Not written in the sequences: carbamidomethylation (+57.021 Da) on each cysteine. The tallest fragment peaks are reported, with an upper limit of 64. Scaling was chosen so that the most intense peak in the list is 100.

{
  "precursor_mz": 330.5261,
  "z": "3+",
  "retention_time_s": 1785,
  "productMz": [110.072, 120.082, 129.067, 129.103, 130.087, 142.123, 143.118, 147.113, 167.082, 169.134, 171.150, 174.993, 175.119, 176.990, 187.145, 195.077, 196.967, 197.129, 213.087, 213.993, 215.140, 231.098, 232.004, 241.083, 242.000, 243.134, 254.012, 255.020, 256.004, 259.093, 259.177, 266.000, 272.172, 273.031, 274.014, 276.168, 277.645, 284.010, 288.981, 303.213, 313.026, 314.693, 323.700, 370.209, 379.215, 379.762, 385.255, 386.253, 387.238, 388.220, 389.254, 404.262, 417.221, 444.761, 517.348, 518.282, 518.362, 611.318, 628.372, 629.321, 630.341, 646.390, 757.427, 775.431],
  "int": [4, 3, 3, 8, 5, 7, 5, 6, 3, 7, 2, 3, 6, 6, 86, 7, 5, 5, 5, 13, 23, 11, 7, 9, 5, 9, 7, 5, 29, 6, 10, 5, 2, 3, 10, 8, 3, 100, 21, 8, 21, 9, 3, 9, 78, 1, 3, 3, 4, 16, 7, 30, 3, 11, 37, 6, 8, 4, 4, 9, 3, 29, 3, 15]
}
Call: TIEELTRK
Probability correct: 99%
Mods: none; Chemical formula: C42H76N12O15; Backbone bonds with an ion: 7 of 7; Source protein: Optineurin (OPTN, Q96CV9)
Peak labels:
y1 147.113
y2 303.213
y3 404.262
y4 517.348
y4++ 259.177
y5 646.390
y5++ 323.700
y6 775.431
y6++ 388.220
y7++ 444.761
b2 215.140
y1-H2O 129.103
y1-NH3 130.087
y3-H2O 386.253
y3-NH3 387.238
y5-H2O++ 314.693
y6-H2O 757.427
y6-H2O++ 379.215
b2-H2O 197.129
a2 187.145
internal EE-CO 231.098
internal EE-H2O 241.083
internal IE 243.134
internal EE 259.093

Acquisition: The sample material stems from Homo sapiens. The peptides result from digestion with trypsin. Fragmentation technique: HCD.